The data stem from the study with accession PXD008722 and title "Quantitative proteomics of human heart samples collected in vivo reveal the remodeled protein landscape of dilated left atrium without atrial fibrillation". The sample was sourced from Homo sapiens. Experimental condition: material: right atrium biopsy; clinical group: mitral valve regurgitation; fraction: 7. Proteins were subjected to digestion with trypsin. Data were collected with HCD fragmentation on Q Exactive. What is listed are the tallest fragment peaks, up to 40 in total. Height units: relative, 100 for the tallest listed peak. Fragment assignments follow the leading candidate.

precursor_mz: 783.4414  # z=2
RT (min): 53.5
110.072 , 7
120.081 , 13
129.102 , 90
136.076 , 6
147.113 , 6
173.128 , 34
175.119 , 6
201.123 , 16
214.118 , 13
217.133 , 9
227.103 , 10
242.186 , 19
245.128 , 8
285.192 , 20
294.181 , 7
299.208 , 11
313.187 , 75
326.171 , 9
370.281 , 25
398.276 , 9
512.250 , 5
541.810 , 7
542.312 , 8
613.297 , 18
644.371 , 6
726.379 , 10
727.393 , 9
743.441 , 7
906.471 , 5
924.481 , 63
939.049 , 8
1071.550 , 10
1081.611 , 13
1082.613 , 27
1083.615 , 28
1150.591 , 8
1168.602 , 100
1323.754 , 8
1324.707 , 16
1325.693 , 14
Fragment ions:
147.113	y1 +K
294.181	y2 +F
512.250	y3 +W(+31.99)
613.297	y4 +T
726.379	y5 +L
924.481	y7 +PT
1071.550	y8 +F
1168.602	y9 +P
242.186	b2 +IK
299.208	b3 +G
398.276	b4 +V
129.102	y1-H2O
906.471	y7-H2O
1150.591	y9-H2O
313.187	b6-NH3^2
370.281	a4
217.133	internal-PF-CO
245.128	internal-PF
285.192	internal-KGV
120.081	imm(F)
Top candidate: IKGVPFPTLTW(+31.99)FK
Assignment confidence: probable, 90%
Formula: C78H116N16O18 | Monoisotopic mass: 1564.8654 Da | Share of listed intensity explained: 67% | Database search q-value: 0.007 | Protein match: Titin (TTN, Q8WZ42) | Residues: 17067-17079 | Species: Homo sapiens | Measured neutral mass: 1564.868 Da